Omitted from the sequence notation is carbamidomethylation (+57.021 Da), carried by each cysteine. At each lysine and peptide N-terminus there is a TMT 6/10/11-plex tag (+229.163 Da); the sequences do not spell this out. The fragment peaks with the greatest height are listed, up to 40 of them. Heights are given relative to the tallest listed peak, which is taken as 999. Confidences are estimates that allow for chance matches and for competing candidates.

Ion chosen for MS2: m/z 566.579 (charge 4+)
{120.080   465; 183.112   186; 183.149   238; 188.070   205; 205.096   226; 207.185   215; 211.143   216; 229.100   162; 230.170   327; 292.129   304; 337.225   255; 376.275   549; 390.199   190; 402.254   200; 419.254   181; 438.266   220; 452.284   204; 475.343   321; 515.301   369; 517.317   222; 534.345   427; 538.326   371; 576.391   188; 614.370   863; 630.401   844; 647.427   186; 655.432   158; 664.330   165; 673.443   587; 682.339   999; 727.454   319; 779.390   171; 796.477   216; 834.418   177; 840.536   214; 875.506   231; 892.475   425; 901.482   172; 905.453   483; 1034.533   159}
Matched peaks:
376.275: y1 +K
475.343: y2 +V
576.391: y3 +T
673.443: y4 +P
337.225: y4++
875.506: y6 +SD
515.301: b3 +ADV
614.370: b4 +V
727.454: b5 +I
655.432: y4-H2O
796.477: b6-H2O
292.129: internal FGS
120.080: Imm-F
230.170: tag ion
Peptide call: ADVVISAFGSVLSDPTVK
How sure: 0.90
Modified residues: only the fixed ones
Backbone bonds with an ion: 8 of 17
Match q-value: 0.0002
Protein: Dihydropyrimidine dehydrogenase [NADP(+)] (DPYD, A0ABI7YEE6)
Protein's organism: Felis catus
Neutral mass: 2262.287 Da

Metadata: This sample is of Felis catus origin. Experimental condition: material: kidney cortex. The enzyme used for digestion was trypsin. Acquisition was done on Orbitrap Fusion Lumos.